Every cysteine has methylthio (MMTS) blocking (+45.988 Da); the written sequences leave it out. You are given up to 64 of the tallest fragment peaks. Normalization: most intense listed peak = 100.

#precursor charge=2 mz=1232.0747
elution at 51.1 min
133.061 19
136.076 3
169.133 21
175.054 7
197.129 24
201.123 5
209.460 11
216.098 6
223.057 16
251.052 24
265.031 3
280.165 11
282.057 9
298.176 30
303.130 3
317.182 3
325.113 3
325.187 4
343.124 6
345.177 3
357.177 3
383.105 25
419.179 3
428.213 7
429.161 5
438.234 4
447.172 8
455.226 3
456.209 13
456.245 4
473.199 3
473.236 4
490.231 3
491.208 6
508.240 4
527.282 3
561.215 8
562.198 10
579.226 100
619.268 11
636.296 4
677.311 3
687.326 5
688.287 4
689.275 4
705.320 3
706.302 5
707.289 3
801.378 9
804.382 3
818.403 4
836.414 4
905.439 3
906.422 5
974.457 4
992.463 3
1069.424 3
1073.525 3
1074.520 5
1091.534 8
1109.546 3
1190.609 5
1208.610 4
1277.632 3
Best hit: QSSGLYSLSSVVSVTSSSQPVTCN
Assignment confidence: 99%
Modified residues: only the fixed ones
Formula: C101H167N27O40S2
Intensity explained: 80%
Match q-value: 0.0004
Precursor neutral mass: 2462.135 Da
Termini: one end was not made by the enzyme
Order not fixed by the main ion series: Q1-S2, G4-L5, S7-L8, S9-V11, S13-V14, T15-S18, P20-V21
Annotation: y1 133.061 | immonium Y 136.076 | int PV-CO 169.133 | int PV 197.129 | int SL 201.123 | b2 216.098 | int TC-CO 223.057 | int TC 251.052 | y2-NH3 265.031 | int PVT-H2O 280.165 | y2 282.057 | int PVT 298.176 | b3 303.130 | int QPV 325.187 | b4-NH3 343.124 | int SSGL 345.177 | y3 383.105 | int PVTC 447.172 | b5-H2O 455.226 | b5-NH3 456.209 | b5 473.236 | y5-H2O 561.215 | y5-NH3 562.198 | y5 579.226 | b6-NH3 619.268 | b6 636.296 | y6-H2O 689.275 | b7-H2O 705.320 | b7-NH3 706.302 | y6 707.289 | b8-H2O 818.403 | b8 836.414 | b9-H2O 905.439 | b9-NH3 906.422 | b10-H2O 992.463 | y10 1069.424 | b11-H2O 1091.534 | b11 1109.546 | b12-H2O 1190.609 | b12 1208.610 | b13-H2O 1277.632

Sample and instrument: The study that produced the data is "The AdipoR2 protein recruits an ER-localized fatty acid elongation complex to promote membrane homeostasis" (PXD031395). Species in the dataset: Caenorhabditis elegans and Homo sapiens. The sample: strain: HEK293; material: cells; genotype: HA::AdipoR2 stable expression; extract: anti-HA immunoprecipitate; method: Q Exactive HF, HCD. Proteins were digested with trypsin. Dissociation method: HCD.